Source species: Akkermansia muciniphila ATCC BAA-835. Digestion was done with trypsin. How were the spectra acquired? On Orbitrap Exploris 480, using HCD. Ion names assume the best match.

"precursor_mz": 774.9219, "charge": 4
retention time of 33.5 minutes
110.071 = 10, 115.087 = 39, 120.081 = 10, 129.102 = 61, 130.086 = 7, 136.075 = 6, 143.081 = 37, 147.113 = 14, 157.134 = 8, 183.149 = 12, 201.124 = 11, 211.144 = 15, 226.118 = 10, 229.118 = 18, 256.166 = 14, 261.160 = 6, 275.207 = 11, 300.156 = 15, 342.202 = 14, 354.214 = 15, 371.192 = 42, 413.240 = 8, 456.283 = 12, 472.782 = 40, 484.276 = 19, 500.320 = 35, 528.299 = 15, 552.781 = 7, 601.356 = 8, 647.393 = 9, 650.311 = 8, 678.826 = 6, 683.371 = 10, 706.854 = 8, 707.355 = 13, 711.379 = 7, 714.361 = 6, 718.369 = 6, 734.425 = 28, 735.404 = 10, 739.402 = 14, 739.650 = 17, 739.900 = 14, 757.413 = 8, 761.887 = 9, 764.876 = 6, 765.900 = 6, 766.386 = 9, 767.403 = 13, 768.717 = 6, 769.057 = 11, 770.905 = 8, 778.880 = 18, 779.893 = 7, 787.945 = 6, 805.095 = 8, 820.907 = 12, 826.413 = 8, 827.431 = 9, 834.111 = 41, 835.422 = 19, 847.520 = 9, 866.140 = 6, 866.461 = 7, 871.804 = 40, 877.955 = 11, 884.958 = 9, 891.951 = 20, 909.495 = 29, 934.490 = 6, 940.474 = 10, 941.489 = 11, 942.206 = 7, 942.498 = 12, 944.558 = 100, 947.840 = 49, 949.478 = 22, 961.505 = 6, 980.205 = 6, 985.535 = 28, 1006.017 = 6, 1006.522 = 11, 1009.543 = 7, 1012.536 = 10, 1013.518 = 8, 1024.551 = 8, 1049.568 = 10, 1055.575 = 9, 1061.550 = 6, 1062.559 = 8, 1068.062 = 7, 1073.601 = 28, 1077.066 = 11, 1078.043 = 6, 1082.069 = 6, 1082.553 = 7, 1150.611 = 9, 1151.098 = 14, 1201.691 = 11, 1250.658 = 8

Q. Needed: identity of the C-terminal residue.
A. Lysine, symbol K.

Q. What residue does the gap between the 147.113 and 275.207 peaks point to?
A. The residue mass of lysine (K) is 128.095, which matches the gap of 128.094.

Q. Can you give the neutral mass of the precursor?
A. 3095.658 Da, from (m/z − 1.00728) × 4.

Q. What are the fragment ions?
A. {"147.113": "y1", "275.207": "y2", "500.320": "y4", "647.393": "y5", "734.425": "y6", "944.558": "y8", "472.782": "y8(2+)", "1073.601": "y9", "1201.691": "y10", "601.356": "y10(2+)", "787.945": "y13(2+)", "1024.551": "y17(2+)", "683.371": "y17(3+)", "1082.069": "y18(2+)", "1150.611": "y19(2+)", "767.403": "y19(3+)", "805.095": "y20(3+)", "1250.658": "y21(2+)", "834.111": "y21(3+)", "871.804": "y22(3+)", "909.495": "y23(3+)", "947.840": "y24(3+)", "985.535": "y25(3+)", "739.402": "y25(4+)", "143.081": "b2", "256.166": "b3", "371.192": "b4", "484.276": "b5", "1049.568": "b10", "761.887": "b14(2+)", "891.951": "b16(2+)", "1012.536": "b18(2+)", "1077.066": "b19(2+)", "718.369": "b19(3+)", "866.461": "b23(3+)", "941.489": "b25(3+)", "129.102": "y1-H2O", "130.086": "y1-NH3", "1055.575": "y9-H2O", "528.299": "y9-H2O(2+)", "1068.062": "b19-H2O(2+)", "115.087": "a2", "456.283": "a5", "183.149": "int. PL-CO", "201.124": "int. LS", "211.144": "int. PL", "226.118": "int. PQ", "229.118": "int. LD", "300.156": "int. ALD", "342.202": "int. LDL", "354.214": "int. PQK", "413.240": "int. ALDL", "110.071": "imm(H)", "120.081": "imm(F)", "136.075": "imm(Y)", "739.650": "y25(4+) isotope", "739.900": "y25(4+) 2nd isotope"}

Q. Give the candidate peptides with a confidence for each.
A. AALDLLSLHDERGMPYLKEPLSFPQKK [99%]